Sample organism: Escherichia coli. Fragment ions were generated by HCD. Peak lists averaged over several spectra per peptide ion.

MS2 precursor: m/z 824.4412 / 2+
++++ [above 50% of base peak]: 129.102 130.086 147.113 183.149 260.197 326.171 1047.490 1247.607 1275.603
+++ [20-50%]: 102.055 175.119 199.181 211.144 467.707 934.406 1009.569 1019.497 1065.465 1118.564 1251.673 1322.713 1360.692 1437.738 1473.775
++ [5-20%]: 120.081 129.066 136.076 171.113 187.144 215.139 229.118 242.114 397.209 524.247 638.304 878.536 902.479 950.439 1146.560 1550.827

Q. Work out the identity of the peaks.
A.
- 147.113: y1 +K
- 260.197: y2 +L
- 878.536: y8
- 1009.569: y9 +M
- 1251.673: y11 +NQ
- 1322.713: y12 +A
- 1437.738: y13 +D
- 1550.827: y14 +L
- 211.144: b2 +PL
- 326.171: b3 +D
- 397.209: b4 +A
- 1275.603: b12
- 129.102: y1-H2O
- 130.086: y1-NH3
- 183.149: a2
- 1247.607: a12
- 229.118: internal-LD

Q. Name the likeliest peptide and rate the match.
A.
1. PLDANQMAALVELLK + a sodium ion in place of a proton (+21.982 Da) (site open) (99%)

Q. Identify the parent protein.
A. Aconitate hydratase B (acnB, P36683), residues 21 to 35.

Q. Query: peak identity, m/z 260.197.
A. The peak at m/z 260.197 comes from y2, that is, the last 2 residues (LK), charge 1+.

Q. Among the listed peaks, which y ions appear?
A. y1, y2, y8, y9, y11, y12, y13 and y14.